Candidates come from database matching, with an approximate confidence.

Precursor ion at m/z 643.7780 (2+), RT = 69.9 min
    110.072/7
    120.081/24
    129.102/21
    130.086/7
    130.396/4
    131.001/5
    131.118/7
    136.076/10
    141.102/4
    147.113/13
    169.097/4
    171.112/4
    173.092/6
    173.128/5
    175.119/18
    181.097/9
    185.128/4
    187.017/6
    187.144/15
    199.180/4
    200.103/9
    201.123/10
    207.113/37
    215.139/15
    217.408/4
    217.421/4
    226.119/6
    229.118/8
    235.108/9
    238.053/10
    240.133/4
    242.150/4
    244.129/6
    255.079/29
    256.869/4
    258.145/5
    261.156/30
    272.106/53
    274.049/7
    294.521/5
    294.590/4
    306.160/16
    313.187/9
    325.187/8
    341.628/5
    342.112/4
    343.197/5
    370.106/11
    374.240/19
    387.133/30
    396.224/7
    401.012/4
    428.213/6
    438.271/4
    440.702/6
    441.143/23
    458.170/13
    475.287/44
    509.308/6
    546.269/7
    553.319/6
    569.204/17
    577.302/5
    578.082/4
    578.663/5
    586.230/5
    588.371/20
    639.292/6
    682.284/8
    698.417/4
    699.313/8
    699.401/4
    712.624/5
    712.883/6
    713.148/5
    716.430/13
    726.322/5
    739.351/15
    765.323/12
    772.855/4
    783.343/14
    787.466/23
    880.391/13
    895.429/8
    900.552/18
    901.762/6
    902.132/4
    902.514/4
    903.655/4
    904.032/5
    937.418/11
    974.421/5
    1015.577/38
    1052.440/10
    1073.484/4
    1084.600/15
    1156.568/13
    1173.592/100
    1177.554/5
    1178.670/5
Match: SFDGPGSAFDMR
Conf.: 99%
PTMs: none; Molecular formula: C55H79N15O19S; Precursor mass error: +1.3 ppm; Matched intensity: 15%; Bond coverage: 8 of 11; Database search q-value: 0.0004
Interpreted peaks: 175.12 [y1], 306.16 [y2], 639.29 [y5], 726.32 [y6], 783.34 [y7], 880.39 [y8], 440.70 [y8++], 937.42 [y9], 1052.44 [y10], 235.11 [b2], 207.11 [a2], 120.08 [immonium F]

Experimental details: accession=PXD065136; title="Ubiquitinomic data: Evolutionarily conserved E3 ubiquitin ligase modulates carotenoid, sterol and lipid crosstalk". Sample species: Phaffia rhodozyma. Proteins were extracted from 12 h cultures in urea buffer, alkylated with iodoacetamide, digested with trypsin and desalted on C18. K-ε-GG peptides were enriched by antibody. Analysis used nanoLC C18 on a Q Exactive HF-X in positive mode, DDA top20 with HCD. Experimental condition: strain: CBS 6938; material: cells; time: 12 h culture; extract: K-ε-GG ubiquitin remnant peptide enrichment. The peptides result from digestion with trypsin. Which instrument and fragmentation? Q Exactive HF-X and HCD.